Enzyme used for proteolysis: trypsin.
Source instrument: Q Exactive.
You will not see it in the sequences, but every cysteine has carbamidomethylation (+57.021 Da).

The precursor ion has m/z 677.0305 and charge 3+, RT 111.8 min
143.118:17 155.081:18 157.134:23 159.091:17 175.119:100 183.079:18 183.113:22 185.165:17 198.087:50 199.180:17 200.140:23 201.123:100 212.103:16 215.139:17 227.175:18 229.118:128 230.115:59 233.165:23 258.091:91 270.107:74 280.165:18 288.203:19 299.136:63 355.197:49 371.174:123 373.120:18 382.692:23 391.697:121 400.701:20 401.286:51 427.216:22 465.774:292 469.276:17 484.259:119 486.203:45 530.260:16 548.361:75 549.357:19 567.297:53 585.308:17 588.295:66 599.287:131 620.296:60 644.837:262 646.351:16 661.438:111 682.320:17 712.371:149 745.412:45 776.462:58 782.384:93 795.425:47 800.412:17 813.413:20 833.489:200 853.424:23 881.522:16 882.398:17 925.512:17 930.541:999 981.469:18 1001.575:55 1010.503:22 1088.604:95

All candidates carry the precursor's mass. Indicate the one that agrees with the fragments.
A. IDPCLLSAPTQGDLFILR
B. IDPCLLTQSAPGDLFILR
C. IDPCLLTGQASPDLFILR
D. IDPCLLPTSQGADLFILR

Chosen: B (IDPCLLTQSAPGDLFILR).

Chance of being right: 99%
Marked peaks: 155.081 int. PG, 175.119 y1, 199.180 int. LL-CO, 201.123 a2, 212.103 int. TQ-H2O, 215.139 int. LT, 227.175 int. LL, 229.118 b2, 230.115 int. TQ, 258.091 int. PC, 270.107 int. PGD, 288.203 y2, 371.174 int. PCL, 373.120 int. DPC, 401.286 y3, 465.774 y8^2+, 484.259 int. PCLL, 486.203 b4, 530.260 int. PGDLF, 548.361 y4, 585.308 int. PCLLT, 599.287 b5, 661.438 y5, 712.371 b6, 776.462 y6, 813.413 b7, 833.489 y7, 930.541 y8, 1001.575 y9, 1010.503 b9-H2O, 1088.604 y10